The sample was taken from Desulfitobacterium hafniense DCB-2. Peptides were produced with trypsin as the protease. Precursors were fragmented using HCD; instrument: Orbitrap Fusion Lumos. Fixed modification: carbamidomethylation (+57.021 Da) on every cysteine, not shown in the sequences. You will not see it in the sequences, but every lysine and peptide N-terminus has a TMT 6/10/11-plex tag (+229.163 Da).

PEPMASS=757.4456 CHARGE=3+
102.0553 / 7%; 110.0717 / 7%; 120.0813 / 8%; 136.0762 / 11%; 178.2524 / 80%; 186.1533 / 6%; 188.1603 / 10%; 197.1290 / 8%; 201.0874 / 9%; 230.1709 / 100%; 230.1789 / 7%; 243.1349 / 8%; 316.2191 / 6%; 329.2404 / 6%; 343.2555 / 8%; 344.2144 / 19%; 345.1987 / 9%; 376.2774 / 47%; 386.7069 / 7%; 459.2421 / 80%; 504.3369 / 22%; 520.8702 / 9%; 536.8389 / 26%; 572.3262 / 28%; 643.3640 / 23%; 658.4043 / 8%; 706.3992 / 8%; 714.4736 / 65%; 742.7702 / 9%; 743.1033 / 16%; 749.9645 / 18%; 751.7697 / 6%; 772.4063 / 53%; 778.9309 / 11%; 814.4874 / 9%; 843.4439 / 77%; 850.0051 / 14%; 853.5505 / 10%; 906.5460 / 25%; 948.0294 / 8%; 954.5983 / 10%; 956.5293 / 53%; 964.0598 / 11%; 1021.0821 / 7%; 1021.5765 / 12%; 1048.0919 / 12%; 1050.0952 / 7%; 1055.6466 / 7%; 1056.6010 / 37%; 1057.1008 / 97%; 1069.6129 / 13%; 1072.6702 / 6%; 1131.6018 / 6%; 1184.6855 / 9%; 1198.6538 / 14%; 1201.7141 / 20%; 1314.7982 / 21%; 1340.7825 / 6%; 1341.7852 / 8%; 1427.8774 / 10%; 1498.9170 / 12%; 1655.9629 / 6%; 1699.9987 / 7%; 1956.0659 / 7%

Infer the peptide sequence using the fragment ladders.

The precursor's neutral mass is 2269.315 Da, given m/z 757.4456 and charge 3+.

y series | from C-terminus | start H2O + H+ (19.018):
y1 376.2774: +357.2596 = K(+229.16)
y2 504.3369: +128.0595 = Q
y4 714.4736: +210.1367 = a gap (could be L/I + P, in either order)
y 1072.6702: +358.1966 = an unassigned stretch
y 1201.7141: +129.0439 = E
y 1314.7982: +113.0841 = L/I
y 1427.8774: +113.0792 = L/I
y 1498.9170: +71.0396 = A
Delta mass, final y ion to intact peptide (MH+): 771.41 = an unassigned stretch

The b series goes from the N-terminus, and its starting value is a proton (1.007):
b1 344.2144: +343.2071 = N with the terminal +229.16
b2 459.2421: +115.0277 = D
b3 572.3262: +113.0841 = L/I
b4 643.3640: +71.0378 = A
b5 772.4063: +129.0423 = E
b6 843.4439: +71.0376 = A
b7 956.5293: +113.0854 = L/I
b8 1069.6129: +113.0836 = L/I
b9 1198.6538: +129.0409 = E

So far the sequence reads NDLAEALLE<gap 358.1966><gap 210.1367>QK, with masses in place of the unread parts. L = Leu or Ile.

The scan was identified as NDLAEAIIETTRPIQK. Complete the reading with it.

TTR weighs 358.196, for the gap of 358.1966.
PI weighs 210.137, for the gap of 210.1367.
Whole peptide: calculated 2269.305 Da, measured 2269.315.

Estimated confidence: very high, 99%
Ions assigned: 102.06 immonium E, 201.09 int(AE), 230.17 whole tag, 243.13 int(IE), 316.22 a(1), 344.21 b(1), 376.28 y(1), 459.24 b(2), 504.34 y(2), 536.84 y(7)^2, 572.33 b(3), 643.36 b(4), 714.47 y(4), 749.96 y(11)^2, 751.77 precursor-NH3^3, 772.41 b(5), 778.93 b(12)^2, 814.49 y(12)^2, 843.44 b(6), 850.01 y(13)^2, 853.55 y(5)-NH3, 906.55 y(14)^2, 948.03 b(15)^2, 954.60 y(6)-NH3, 956.53 b(7), 964.06 y(15)^2, 1055.65 y(7)-NH3, 1069.61 b(8), 1072.67 y(7), 1184.69 y(8)-NH3, 1198.65 b(9), 1201.71 y(8), 1314.80 y(9), 1427.88 y(10), 1498.92 y(11)